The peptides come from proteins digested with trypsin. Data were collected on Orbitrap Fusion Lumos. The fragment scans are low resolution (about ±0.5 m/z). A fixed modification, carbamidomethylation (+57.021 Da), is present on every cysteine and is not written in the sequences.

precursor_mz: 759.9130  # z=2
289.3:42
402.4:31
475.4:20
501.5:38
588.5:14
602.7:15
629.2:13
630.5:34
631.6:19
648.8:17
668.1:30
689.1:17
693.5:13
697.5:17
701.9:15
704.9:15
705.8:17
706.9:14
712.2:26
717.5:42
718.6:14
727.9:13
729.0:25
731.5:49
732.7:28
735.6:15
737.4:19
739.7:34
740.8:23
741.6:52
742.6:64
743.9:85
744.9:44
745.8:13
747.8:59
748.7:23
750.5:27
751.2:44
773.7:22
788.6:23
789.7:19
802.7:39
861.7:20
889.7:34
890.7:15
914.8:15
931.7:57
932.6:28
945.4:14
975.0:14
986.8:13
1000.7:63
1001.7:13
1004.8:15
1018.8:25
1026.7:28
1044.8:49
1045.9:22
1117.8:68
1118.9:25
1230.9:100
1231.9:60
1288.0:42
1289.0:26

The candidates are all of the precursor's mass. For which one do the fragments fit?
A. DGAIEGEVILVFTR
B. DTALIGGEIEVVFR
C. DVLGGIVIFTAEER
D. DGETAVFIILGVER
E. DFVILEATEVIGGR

E: DFVILEATEVIGGR. Matching the b and y ions to the spectrum gives 1 for A, 2 for B, 1 for C, 1 for D and 18 for E.

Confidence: 0.99
Identified fragments: 289.3 = y3; 402.4 = y4; 501.5 = y5; 630.5 = y6; 731.5 = y7; 802.7 = y8; 931.7 = y9; 1044.8 = y10; 629.2 = y12^2+; 475.4 = b4; 588.5 = b5; 717.5 = b6; 788.6 = b7; 889.7 = b8; 1018.8 = b9; 1117.8 = b10; 1230.9 = b11; 1288.0 = b12; 1026.7 = y10-H2O; 1000.7 = b9-H2O; 861.7 = a8; 751.2 = parent-H2O^2+; 718.6 = b6 M+1; 732.7 = y7 M+1; 890.7 = b8 M+1; 932.6 = y9 M+1; 1001.7 = b9-H2O M+1; 1045.9 = y10 M+1; 1118.9 = b10 M+1; 1231.9 = b11 M+1; 1289.0 = b12 M+1